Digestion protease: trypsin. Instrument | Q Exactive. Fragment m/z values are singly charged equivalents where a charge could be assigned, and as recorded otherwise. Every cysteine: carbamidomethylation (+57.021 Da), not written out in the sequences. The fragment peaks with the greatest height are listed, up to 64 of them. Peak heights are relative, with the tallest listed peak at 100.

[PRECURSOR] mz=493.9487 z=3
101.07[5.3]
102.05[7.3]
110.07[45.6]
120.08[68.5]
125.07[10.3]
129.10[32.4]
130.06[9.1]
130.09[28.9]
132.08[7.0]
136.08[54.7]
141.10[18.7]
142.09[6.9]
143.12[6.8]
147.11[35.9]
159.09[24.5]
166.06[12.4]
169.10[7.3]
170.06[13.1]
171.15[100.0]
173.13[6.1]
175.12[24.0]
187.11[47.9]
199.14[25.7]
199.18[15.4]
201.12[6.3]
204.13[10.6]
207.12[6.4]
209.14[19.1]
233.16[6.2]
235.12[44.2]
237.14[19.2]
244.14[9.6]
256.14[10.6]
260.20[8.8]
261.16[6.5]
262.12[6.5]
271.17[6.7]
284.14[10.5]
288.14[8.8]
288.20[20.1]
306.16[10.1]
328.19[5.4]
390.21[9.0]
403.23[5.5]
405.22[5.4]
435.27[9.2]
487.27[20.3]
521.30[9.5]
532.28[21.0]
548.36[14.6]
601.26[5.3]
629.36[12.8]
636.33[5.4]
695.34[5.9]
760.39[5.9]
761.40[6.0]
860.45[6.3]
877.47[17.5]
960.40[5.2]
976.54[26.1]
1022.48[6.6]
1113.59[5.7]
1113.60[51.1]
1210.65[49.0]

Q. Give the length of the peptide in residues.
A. The peptide is 13 residues long.

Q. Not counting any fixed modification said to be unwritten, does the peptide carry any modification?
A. No, none.

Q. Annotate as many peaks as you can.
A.
147.11 y1 +K
260.20 y2 +L
204.13 y3++ +F
521.30 y4 +N
261.16 y4++
636.33 y5 +D
877.47 y7 +QL
976.54 y8 +V
1113.60 y9 +H
1210.65 y10 +P
199.14 b2 +VV
129.10 y1-H2O
130.09 y1-NH3
860.45 y7-NH3
171.15 a2
141.10 internal AP-CO
169.10 internal AP
207.12 internal PH-CO
209.14 internal HV-CO
235.12 internal PH
237.14 internal HV
262.12 internal NF
306.16 internal APH
405.22 internal VAPH
101.07 imm Q
110.07 imm H
120.08 imm F

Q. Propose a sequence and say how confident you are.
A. VVAPHVQLDNFLK
Certainty: 99%
Other possibilities: n/a

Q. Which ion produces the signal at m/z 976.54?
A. That's y8 at m/z 976.54, in other words the last 8 residues (VQLDNFLK), charge 1+.

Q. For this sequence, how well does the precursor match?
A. Compared with the calculated m/z (493.9488), the error amounts to -0.2 ppm.

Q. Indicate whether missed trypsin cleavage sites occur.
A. None present.